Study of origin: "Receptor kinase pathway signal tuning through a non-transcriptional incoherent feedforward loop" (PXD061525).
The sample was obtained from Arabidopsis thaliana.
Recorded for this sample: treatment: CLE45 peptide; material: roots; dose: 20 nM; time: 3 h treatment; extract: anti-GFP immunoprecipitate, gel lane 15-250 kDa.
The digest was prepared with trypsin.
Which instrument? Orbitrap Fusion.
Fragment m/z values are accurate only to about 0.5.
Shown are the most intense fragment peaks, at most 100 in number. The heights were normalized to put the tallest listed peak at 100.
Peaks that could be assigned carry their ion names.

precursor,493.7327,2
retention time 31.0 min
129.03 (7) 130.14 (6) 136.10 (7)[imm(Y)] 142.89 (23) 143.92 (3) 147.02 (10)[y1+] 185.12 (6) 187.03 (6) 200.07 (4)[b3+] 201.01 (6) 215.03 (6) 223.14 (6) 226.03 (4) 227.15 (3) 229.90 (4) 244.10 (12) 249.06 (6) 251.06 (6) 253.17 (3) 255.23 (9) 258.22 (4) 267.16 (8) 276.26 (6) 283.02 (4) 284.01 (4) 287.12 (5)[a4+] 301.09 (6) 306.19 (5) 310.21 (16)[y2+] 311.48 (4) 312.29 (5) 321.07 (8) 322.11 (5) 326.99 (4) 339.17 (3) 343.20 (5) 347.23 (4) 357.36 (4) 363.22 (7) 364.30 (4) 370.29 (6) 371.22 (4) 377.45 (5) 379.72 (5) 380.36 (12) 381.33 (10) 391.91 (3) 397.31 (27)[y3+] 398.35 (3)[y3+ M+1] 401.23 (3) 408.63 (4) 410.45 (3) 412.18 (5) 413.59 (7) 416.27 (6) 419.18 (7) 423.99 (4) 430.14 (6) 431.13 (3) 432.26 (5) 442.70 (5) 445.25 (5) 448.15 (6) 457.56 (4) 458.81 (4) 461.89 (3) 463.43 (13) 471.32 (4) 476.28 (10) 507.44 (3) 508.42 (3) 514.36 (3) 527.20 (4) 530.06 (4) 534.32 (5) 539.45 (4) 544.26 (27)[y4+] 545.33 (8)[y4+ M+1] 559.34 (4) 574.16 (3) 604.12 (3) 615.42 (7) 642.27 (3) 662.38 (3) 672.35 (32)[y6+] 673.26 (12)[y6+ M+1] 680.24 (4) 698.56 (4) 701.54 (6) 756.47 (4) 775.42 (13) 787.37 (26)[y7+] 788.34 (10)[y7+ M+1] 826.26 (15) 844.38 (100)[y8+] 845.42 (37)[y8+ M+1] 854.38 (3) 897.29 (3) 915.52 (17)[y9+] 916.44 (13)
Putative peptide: AAGDGAFSYK 0.99
Modified residues: none; Chemical formula: C44H63N11O15; Calculated monoisotopic mass: 985.4505 Da; Precursor error: +0.3 ppm; Intensity explained: 42%; Bond coverage: 8 of 9; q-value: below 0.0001; Neutral mass: 985.451 Da